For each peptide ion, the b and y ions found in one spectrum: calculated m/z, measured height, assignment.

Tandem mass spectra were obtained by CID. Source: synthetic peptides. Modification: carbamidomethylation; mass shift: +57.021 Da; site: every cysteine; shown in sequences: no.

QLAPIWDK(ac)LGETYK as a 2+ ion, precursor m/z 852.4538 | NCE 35
242.150	2	b2
310.176	2	y2
313.187	14	b3
411.224	8	y3
523.324	2	b5
540.266	5	y4
591.295	2	y9 2+
597.288	20	y5
696.364	100	y11 2+
709.403	3	b6
710.372	10	y6
731.882	39	y12 2+
788.424	2	y13 2+
824.430	4	b7
880.477	12	y7
994.536	2	b8
995.504	30	y8
1107.620	4	b9
1164.641	3	b10
1181.584	47	y9
1293.684	4	b11
1294.668	4	y10
1391.721	79	y11
1394.731	2	b12
1462.758	16	y12
1557.795	1	b13

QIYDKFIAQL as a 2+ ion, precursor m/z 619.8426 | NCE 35
242.150	36	b2
260.160	26	y2
331.198	48	y3
360.226	2	y6 2+
398.205	2	b6 2+
405.213	7	b3
417.740	2	y7 2+
444.282	12	y4
454.747	1	b7 2+
490.266	23	b8 2+
499.271	21	y8 2+
520.240	19	b4
554.295	100	b9 2+
555.813	7	y9 2+
591.350	51	y5
648.335	2	b5
719.445	12	y6
795.404	4	b6
834.472	13	y7
908.488	36	b7
979.525	28	b8
997.535	58	y8
1107.583	1	b9
1110.619	2	y9

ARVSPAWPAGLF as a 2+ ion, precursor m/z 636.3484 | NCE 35
279.170	1	y2
336.192	2	y3
414.246	5	b4
497.267	12	b10 2+
504.282	93	y5
553.809	98	b11 2+
582.336	7	b6
690.361	6	y6
768.415	100	b7
858.451	4	y8
936.505	5	b9
993.526	9	b10
1106.611	3	b11

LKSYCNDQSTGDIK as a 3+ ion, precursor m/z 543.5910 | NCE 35
216.626	1	y4 2+
242.186	5	b2
260.197	37	y2
267.150	2	y5 2+
310.666	2	y6 2+
326.660	1	b5 2+
329.218	1	b3
375.224	24	y3
383.681	27	b6 2+
432.245	36	y4
441.195	50	b7 2+
489.230	6	y9 2+
492.282	7	b4
505.224	77	b8 2+
533.293	53	y5
569.246	8	y10 2+
599.264	12	b10 2+
620.325	100	y6
627.775	10	b11 2+
650.777	2	y11 2+
652.312	5	b5
685.288	46	b12 2+
694.293	12	y12 2+
741.830	16	b13 2+
748.384	17	y7
758.341	13	y13 2+
766.355	21	b6
863.411	15	y8
881.382	14	b7
1009.441	1	b8

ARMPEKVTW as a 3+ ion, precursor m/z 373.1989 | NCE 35
180.097	6	b3 2+
205.097	35	y1
228.146	29	b2
228.623	4	b4 2+
293.144	25	b5 2+
306.145	9	y2
357.192	7	b6 2+
359.186	28	b3
380.205	9	y6 2+
405.213	2	y3
406.726	18	b7 2+
445.726	3	y7 2+
456.239	3	b4
457.250	100	b8 2+
523.776	3	y8 2+
533.308	21	y4
585.281	7	b5
662.351	4	y5
759.404	10	y6

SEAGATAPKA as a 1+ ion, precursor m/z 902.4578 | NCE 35
288.119	4	b3
315.203	71	y3
386.240	35	y4
416.178	4	b5
487.287	16	y5
517.225	10	b6
558.325	5	y6
588.262	32	b7
615.346	22	y7
686.383	100	y8
813.410	9	b9
815.426	9	y9

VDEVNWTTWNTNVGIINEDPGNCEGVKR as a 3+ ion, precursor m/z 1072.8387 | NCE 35
344.145	4	b3
443.214	4	b4
459.304	2	y4
460.224	2	y8 2+
508.751	33	y9 2+
557.257	3	b5
566.264	4	y10 2+
588.346	1	y5
630.786	2	y11 2+
687.807	12	y12 2+
743.336	9	b6
744.349	19	y13 2+
748.377	3	y6
800.891	3	y14 2+
829.402	22	y15 2+
844.384	3	b7
862.420	1	y7
878.936	7	y16 2+
919.441	5	y8
935.957	11	y17 2+
945.431	3	b8
986.481	16	y18 2+
1016.494	31	y9
1131.521	6	y10
1136.542	42	y20 2+
1187.066	54	y21 2+
1237.590	100	y22 2+
1245.553	2	b10
1330.630	59	y23 2+
1346.601	2	b11
1374.607	2	y12
1387.651	83	y24 2+
1437.185	10	y25 2+
1460.644	3	b12
1487.691	1	y13
1501.707	2	y26 2+
1559.713	3	b13
1842.902	1	b16

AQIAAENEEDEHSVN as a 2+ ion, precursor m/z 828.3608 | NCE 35
384.224	11	b4
455.261	11	b5
456.220	6	y4
584.304	17	b6
585.263	28	y5
636.752	17	y11 2+
669.284	33	b12 2+
672.271	11	y12 2+
698.347	28	b7
700.290	28	y6
712.800	39	b13 2+
728.813	56	y13 2+
762.334	100	b14 2+
792.842	67	y14 2+
956.432	11	b9
958.375	11	y8
1072.418	22	y9
1201.460	17	y10
1272.497	17	y11
1343.535	22	y12
1456.619	6	y13

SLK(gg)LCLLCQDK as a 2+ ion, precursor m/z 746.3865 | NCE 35
262.140	4	y2
390.198	7	y3
443.261	36	b3
471.776	2	b7 2+
525.260	2	y8 2+
550.229	31	y4
556.345	21	b4
646.328	100	y9 2+
663.313	27	y5
673.334	5	b10 2+
702.871	11	y10 2+
716.376	14	b5
776.397	14	y6
829.460	13	b6
936.428	53	y7
942.544	28	b7
1049.512	60	y8
1102.575	10	b8
1230.633	5	b9
1291.650	4	y9
1345.660	6	b10